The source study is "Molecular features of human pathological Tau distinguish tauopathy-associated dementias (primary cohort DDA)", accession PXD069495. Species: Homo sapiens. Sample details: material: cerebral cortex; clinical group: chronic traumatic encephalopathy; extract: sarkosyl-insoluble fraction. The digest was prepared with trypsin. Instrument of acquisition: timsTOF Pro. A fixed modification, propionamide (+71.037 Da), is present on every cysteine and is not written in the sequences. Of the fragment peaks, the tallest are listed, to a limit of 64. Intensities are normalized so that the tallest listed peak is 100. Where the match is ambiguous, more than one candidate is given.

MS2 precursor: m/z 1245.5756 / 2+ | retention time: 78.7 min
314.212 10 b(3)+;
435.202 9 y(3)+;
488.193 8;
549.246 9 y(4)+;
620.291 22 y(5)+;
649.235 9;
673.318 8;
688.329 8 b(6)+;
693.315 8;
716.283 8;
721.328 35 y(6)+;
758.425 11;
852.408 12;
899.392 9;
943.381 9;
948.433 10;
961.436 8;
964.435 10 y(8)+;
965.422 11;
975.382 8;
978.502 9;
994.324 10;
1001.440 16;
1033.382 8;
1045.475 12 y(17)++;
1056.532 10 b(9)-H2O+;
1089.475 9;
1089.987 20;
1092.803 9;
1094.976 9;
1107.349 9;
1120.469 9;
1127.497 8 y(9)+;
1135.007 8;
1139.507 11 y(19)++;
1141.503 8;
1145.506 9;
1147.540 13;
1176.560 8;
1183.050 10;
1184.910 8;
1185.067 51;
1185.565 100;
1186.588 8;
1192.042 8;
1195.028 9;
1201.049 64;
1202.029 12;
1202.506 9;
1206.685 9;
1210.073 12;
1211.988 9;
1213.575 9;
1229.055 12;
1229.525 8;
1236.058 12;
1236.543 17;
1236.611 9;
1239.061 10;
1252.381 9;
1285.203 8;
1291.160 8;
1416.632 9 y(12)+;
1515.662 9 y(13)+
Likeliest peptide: LVTSP[Oxidation]CCIVTSTYGWTANMER 0.90
Modifications: oxidation on P5
Chemical formula: C106H168N28O35S3
Mass error: -0.9 ppm
Cleavages seen: 12 of 20
From protein: Heat shock protein HSP 90-alpha (HSP90AA1, P07900)
Organism: Homo sapiens
Order not shown by the fragments: L1-V2, P5-C6, C7-I8, T10-T12, G14-W15, M19-R21